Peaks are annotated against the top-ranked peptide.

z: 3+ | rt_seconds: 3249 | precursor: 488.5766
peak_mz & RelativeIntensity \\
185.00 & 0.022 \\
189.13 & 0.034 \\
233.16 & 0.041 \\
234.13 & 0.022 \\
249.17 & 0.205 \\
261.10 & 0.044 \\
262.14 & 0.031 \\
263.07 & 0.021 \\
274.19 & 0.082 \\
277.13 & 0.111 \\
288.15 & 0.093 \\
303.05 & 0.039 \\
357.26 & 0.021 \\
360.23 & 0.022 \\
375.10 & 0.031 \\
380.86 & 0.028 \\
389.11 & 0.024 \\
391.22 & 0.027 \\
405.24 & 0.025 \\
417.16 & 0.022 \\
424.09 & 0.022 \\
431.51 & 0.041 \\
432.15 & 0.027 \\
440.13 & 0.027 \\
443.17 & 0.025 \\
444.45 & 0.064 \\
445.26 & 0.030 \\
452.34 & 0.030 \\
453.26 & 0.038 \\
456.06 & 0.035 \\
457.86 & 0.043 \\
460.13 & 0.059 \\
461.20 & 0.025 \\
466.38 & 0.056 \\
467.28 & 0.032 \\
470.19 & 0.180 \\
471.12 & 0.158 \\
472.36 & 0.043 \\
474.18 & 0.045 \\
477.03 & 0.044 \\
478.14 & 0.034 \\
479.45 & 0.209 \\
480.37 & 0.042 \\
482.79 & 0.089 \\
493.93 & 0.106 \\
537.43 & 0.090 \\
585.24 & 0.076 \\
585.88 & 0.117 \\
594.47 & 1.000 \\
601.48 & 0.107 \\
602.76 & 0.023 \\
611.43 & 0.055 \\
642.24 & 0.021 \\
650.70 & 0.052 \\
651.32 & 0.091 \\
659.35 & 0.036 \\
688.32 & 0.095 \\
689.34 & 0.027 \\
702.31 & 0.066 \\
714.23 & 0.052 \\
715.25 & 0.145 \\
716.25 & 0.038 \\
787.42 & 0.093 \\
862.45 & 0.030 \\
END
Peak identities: a2 (249.17), b2 (277.13), b5^2+ (288.15), y6^2+ (380.86), b3 (391.22), precursor-H2O^3+ (482.79), y8^2+ (493.93), y9^2+ (537.43), y10^2+ (594.47), y11^2+ (651.32), b7-H2O (787.42)
ID: YLNSPETDIFHK
Estimated probability: 0.99
Monoisotopic mass: 1462.7092 Da | Mass error: -0.9 ppm | Cleavages seen: 6 of 11 | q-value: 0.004 | Protein: DNA primase (dnaG, P0ABS6) | Position in protein: 230-241 | Order taken from the database: T7-K12

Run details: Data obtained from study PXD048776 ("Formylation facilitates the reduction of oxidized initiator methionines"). Organism of origin: Escherichia coli. Experimental condition: method: C18 nanoLC, Orbitrap Fusion Lumos, positive mode, DDA CID. The enzyme used for digestion was trypsin. The method of fragmentation was CID. Low-resolution MS/MS; allow 0.5 m/z on fragment masses.